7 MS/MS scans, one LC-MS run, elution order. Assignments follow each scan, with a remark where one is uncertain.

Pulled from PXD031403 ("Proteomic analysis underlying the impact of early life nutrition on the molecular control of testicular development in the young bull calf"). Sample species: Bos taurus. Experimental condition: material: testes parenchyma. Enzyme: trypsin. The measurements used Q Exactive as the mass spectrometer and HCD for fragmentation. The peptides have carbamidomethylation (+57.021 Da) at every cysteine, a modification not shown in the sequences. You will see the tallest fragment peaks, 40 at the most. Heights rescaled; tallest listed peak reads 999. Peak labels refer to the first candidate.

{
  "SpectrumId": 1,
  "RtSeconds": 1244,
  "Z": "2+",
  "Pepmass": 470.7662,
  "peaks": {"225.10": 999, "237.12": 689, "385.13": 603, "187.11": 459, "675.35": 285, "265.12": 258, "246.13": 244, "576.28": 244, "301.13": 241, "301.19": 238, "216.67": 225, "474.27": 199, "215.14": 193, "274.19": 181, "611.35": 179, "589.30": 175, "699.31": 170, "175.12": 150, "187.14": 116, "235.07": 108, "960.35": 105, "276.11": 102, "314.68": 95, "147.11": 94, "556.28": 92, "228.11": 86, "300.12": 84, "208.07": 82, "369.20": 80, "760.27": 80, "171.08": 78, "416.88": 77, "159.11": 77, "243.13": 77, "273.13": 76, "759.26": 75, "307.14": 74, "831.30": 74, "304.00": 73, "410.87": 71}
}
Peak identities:
147.11 y1
Potential peptides: {"GGPPPPPPPK": "toss-up, 60%", "another sequence or form": "toss-up, 40%"}

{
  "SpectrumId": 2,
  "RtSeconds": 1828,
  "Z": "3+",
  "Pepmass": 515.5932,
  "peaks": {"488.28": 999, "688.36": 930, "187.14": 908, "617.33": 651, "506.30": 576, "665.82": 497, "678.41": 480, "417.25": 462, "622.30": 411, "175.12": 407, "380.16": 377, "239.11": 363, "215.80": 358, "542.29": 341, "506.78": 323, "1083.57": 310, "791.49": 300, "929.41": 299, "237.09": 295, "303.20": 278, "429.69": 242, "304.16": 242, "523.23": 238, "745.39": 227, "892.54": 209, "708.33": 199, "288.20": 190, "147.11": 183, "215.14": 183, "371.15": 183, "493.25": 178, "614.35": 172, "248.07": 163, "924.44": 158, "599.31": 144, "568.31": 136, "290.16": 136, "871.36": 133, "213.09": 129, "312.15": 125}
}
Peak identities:
147.11 y1
187.14 a2
215.14 b2
542.29 y9 2+
614.35 y5
665.82 y11 2+
1083.57 y9
Potential peptides: {"TLSCPDKEPQIEK": "very likely, 90%"}
Bond coverage: 4 of 12 | Protein: Protein O-glucosyltransferase 3 (POGLUT3, A0ABI0NR43)

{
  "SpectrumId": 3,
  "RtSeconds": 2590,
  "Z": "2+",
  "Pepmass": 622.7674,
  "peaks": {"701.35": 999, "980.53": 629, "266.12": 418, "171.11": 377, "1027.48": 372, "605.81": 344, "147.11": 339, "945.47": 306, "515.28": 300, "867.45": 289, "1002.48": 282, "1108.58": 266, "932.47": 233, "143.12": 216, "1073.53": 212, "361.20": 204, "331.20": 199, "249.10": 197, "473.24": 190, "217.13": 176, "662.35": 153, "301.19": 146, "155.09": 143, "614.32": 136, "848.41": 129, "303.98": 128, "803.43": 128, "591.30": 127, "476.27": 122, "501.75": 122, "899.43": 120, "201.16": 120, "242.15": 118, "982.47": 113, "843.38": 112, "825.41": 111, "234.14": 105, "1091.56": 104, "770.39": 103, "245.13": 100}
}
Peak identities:
147.11 y1
234.14 y2
331.20 y3
515.28 y5
662.35 y6
825.41 y7
Potential peptides: {"GSCDYFPSPSK": "very likely, 90%"}
Bond coverage: 6 of 10 | Protein: Ankyrin repeat and LEM domain-containing protein 2 (ANKLE2, E1BFD1)
Probably co-isolated: VAAGPFPSTDGPK, charge 2, m/z 622.32; its peaks: b2 171.11, b3 242.15, y3 301.19, y7 701.35, y8 848.41, y9 945.47, y10 1002.48, y11 1073.53

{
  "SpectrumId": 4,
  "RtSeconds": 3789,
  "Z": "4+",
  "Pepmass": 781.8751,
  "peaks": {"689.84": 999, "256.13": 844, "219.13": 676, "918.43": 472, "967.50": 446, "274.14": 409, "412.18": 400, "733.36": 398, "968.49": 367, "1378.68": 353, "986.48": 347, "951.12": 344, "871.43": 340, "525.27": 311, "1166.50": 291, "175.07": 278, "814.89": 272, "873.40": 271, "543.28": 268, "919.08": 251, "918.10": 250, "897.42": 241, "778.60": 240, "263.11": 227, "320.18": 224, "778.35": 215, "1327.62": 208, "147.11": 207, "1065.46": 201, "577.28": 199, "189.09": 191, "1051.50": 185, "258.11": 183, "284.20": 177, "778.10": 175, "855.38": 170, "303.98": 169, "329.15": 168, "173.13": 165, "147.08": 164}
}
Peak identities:
147.08 a2
147.11 y1
175.07 b2
256.13 b3-H2O
258.11 int EQ
274.14 b3
412.18 int PGEQ
689.84 y12 2+
733.36 y13 2+
814.89 y14 2+
871.43 y15 2+
918.10 y24 3+
918.43 y24 3+ iso1
951.12 y25 3+
967.50 y8
1378.68 y12
Potential peptides: {"SSVVDDM[Oxidation]VHSNPVLYSPGEQPDHCVVIK": "very likely, 90%"}
Bond coverage: 9 of 27 | Protein: Inositol-3-phosphate synthase 1 (ISYNA1, Q2NL29)
Probably co-isolated: EAQTLDSQIQETSI, charge 2, m/z 781.88; its peaks: y2 219.13, y3 320.18, b3 329.15, b5 543.28, y5 577.28, b8 873.40, b9 986.48

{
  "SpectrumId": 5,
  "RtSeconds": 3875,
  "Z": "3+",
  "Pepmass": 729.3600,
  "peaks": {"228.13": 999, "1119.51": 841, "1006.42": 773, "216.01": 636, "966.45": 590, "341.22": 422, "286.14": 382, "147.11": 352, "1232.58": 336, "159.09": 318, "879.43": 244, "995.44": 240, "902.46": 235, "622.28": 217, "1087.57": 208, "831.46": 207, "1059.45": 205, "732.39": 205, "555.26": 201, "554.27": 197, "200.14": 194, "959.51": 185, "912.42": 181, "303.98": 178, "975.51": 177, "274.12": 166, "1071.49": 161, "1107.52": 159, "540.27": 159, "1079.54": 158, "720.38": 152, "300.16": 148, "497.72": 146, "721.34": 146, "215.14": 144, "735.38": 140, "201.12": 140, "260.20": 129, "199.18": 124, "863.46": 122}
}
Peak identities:
147.11 y1
159.09 imm. W
274.12 b2
286.14 int SPT
497.72 b8 2+
540.27 y10 2+
554.27 b9 2+
622.28 y5
735.38 y6
879.43 y8
902.46 y9-CH4SO
966.45 y9
1079.54 y10
1107.52 b9
Potential peptides: {"WSPTHEQQLISGSLDNM[Oxidation]VK": "very likely, 90%"}
Bond coverage: 8 of 18 | Protein: Ribosome biogenesis protein WDR12 (WDR12, Q0VC24)
Probably co-isolated: EGLAQQVQQSLEK, charge 2, m/z 729.38; its peaks: b3 300.16, y6 732.39, y7 831.46, y8 959.51, y9 1087.57

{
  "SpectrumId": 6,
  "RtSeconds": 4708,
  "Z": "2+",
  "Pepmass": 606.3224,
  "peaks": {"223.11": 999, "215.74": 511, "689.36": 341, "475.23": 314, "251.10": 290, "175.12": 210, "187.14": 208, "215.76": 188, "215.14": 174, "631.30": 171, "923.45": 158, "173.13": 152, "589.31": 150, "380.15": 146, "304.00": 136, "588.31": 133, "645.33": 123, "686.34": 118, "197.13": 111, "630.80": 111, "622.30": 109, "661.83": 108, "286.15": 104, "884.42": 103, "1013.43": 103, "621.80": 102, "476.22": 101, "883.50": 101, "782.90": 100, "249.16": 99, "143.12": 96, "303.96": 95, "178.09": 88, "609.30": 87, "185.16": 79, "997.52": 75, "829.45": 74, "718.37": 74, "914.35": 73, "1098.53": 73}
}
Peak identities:
187.14 a2
197.13 b2-H2O
215.14 b2
609.30 y5
884.42 y7
997.52 y8
1098.53 y9
Potential peptides: {"ITLFQSLM[Oxidation]DK": "very likely, 90%"}
Bond coverage: 4 of 9 | Protein: Nesprin-2 (SYNE2, F1MF78)

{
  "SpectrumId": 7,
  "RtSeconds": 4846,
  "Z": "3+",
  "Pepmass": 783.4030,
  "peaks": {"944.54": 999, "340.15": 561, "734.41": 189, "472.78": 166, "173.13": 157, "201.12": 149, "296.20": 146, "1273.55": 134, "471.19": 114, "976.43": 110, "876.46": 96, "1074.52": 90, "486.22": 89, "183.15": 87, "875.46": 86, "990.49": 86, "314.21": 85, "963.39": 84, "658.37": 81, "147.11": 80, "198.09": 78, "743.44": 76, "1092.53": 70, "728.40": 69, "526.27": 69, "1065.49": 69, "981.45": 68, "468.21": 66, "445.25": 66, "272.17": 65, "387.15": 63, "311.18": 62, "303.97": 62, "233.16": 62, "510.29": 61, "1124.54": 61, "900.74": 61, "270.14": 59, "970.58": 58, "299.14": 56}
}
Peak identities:
147.11 y1
201.12 y2-NH3
387.15 b4-H2O
472.78 y10 2+
486.22 b5-H2O
734.41 y8
944.54 y10
963.39 b9
1273.55 b12-H2O
Potential peptides: {"TDSTVSENEIQSIPITAISSGAK": "toss-up, 60%", "another sequence or form": "toss-up, 40%"}
Probably co-isolated: VTSVDGHSLASSNTDFAFSLYK, charge 3, m/z 782.71; its peaks: y4 510.29, y6 728.40, y7 875.46, y8 990.49